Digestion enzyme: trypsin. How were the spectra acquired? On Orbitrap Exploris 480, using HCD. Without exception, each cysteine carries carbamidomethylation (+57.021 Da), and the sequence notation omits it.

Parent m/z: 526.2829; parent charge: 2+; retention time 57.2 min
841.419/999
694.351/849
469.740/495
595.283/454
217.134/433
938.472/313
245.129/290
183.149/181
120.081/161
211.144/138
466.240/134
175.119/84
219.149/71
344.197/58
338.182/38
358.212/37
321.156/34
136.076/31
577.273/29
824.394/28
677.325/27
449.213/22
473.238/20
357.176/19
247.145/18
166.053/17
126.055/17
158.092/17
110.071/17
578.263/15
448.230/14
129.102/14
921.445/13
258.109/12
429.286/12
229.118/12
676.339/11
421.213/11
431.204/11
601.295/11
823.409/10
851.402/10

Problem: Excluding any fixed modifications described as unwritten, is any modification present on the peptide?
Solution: The answer is no.

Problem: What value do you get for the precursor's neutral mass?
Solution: Take the m/z, subtract 1.00728, multiply what remains by 2, and you get 1050.551 Da.

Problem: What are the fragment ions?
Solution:
  120.08 F immonium
  136.08 Y immonium
  158.09 y1-NH3
  175.12 y1
  183.15 a2
  211.14 b2
  217.13 PF-CO internal
  219.15 FV-CO internal
  229.12 VE internal
  245.13 PF internal
  247.15 FV internal
  258.11 EQ internal
  321.16 y2-NH3
  338.18 y2
  344.20 PFV internal
  357.18 VEQ internal
  358.21 b3
  421.21 y6²⁺
  448.23 y3-H2O
  449.21 y3-NH3
  466.24 y3
  469.74 y7²⁺
  473.24 PFVE internal
  577.27 y4-H2O
  595.28 y4
  601.30 PFVEQ internal
  676.34 y5-H2O
  677.33 y5-NH3
  694.35 y5
  823.41 y6-H2O
  824.39 y6-NH3
  841.42 y6
  921.45 y7-NH3
  938.47 y7

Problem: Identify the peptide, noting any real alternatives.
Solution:
1. LPFVEQYR, very high, 99%

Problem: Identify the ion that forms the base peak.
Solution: m/z 841.419 is labelled y6, which refers to the last 6 residues (FVEQYR), charge 1+.

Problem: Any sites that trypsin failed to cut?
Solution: No missed sites.

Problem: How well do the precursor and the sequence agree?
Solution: The calculated value is m/z 526.2822, and the resulting error is +1.3 ppm.

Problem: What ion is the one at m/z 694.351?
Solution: It is y5 at m/z 694.351: the last 5 residues (VEQYR), charge 1+.